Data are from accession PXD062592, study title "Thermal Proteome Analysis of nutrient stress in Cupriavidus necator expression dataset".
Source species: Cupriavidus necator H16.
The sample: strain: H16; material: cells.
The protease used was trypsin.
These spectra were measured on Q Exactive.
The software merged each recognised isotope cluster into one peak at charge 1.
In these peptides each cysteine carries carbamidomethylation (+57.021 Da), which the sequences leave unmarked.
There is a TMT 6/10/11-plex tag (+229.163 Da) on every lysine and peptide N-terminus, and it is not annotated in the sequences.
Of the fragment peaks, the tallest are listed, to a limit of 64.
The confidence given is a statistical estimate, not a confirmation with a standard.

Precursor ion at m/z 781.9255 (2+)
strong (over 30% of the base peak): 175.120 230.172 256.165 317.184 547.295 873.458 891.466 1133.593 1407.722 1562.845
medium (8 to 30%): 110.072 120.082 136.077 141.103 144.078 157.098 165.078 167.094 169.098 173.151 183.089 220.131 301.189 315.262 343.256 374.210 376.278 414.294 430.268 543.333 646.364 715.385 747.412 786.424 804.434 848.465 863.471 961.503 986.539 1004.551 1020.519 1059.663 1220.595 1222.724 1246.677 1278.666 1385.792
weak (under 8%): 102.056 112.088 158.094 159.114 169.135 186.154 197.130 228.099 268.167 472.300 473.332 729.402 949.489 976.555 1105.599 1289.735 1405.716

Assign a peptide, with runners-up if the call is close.
1) IAEGDFSAPVATR, probability 0.99

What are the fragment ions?
1562.845 -> precursor, 230.172 -> intact tag, 175.120 -> y1, 848.465 -> y8, 343.256 -> b1, 1220.595 -> y12, 315.262 -> a1, 715.385 -> b5, 1020.519 -> b8, 414.294 -> b2, 120.082 -> imm F, 543.333 -> b3, 158.094 -> y1-NH3, 112.088 -> imm R-NH3, 102.056 -> imm E, 949.489 -> b7

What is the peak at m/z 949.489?
That peak, m/z 949.489, is b7: the first 7 residues (IAEGDFS), charge 1+.

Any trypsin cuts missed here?
No site was missed.